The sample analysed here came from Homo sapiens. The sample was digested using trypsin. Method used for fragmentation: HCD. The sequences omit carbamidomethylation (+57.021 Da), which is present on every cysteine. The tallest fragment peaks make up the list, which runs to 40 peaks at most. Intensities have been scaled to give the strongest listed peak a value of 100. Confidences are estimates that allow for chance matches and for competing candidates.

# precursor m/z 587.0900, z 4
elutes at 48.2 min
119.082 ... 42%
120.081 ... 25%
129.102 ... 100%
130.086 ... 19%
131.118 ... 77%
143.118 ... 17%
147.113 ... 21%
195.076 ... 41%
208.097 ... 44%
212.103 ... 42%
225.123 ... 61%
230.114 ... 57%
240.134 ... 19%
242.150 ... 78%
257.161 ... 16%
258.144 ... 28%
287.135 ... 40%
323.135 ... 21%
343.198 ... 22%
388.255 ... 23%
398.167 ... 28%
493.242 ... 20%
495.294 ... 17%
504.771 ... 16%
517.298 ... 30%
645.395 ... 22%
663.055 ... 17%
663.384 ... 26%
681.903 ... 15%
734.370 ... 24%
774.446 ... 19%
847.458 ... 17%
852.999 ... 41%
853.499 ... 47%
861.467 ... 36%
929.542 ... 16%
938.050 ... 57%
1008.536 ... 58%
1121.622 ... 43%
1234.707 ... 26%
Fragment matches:
147.11,y1
388.26,y3
517.30,y4
645.40,y5
861.47,y7
1008.54,y8
504.77,y8++
1121.62,y9
1234.71,y10
681.90,y11++
853.00,y15++
938.05,y17++
242.15,b2
343.20,b3
129.10,y1-H2O
130.09,y1-NH3
257.16,y2-H2O
258.14,y2-NH3
929.54,y17-NH3++
225.12,b2-NH3
212.10,int QT-H2O
230.11,int QT
287.14,int TQG
120.08,immonium F
853.50,y15++ M+1
Best hit: LQTQGLGTALKILFSEKEIQK (high)
Mods: none | Calculated monoisotopic mass: 2344.3366 Da | Precursor error: -2.4 ppm | Cleavages seen: 13 of 20 | From protein: ERO1-like protein beta (ERO1B, Q86YB8) | Position in protein: 402-422